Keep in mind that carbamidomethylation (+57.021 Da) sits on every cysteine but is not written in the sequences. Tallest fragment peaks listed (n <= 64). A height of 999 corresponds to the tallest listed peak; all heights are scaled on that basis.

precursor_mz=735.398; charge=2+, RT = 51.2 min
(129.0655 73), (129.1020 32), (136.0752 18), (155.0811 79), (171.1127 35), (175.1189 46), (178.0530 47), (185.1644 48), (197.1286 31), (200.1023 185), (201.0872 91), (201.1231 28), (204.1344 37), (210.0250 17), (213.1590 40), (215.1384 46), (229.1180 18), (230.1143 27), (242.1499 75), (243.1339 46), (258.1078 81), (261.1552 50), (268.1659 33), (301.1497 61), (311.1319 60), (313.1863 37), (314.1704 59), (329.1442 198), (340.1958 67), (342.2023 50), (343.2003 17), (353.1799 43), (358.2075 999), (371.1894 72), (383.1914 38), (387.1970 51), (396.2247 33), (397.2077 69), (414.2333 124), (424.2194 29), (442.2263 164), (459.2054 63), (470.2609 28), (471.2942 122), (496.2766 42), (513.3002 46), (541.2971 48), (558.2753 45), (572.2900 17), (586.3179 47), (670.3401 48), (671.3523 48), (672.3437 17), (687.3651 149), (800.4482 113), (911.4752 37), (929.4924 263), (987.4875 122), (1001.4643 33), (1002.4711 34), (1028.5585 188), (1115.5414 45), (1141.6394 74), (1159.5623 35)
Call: AGAELVEITDIPGGK
Match confidence: 0.99
Calculated mass: 1468.7773 Da
Observed mass: 1468.781 Da
Order not fixed by the main ion series: A1-G2, G14-K15
Identified fragments: 129.07 is b2, 129.10 is y1-H2O, 155.08 is int(PG), 185.16 is int(LV-CO), 197.13 is int(IT-H2O), 200.10 is b3, 201.09 is int(AE), 201.12 is int(VE-CO), 204.13 is y2, 213.16 is int(LV), 215.14 is int(IT), 229.12 is int(VE), 243.13 is int(EL), 258.11 is int(GAE), 261.16 is y3, 268.17 is int(IPG), 301.15 is a4, 311.13 is b4-H2O, 314.17 is int(AEL), 329.14 is b4, 340.20 is y4-H2O, 342.20 is int(ELV), 358.21 is y4, 371.19 is int(GAEL), 383.19 is int(DIPG), 414.23 is a5, 424.22 is b5-H2O, 442.23 is b5, 459.21 is int(EITD), 471.29 is y5, 513.30 is a6, 541.30 is b6, 586.32 is y6, 670.34 is b7, 687.37 is y7, 800.45 is y8, 911.48 is y9-H2O, 929.49 is y9, 1028.56 is y10, 1141.64 is y11

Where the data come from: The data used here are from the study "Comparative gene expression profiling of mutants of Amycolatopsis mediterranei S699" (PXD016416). The sample originates from Amycolatopsis mediterranei S699. Cells lysed in SDS/DTT buffer with heat-freeze cycles and bead beating, acetone/TCA precipitation, trypsin digestion (in-solution or in-gel), nanoLC C18 reversed-phase with data-dependent MS/MS on an Orbitrap. Experimental condition: material: cells. Enzymatic digestion was performed using trypsin. Spectrometer: Q Exactive.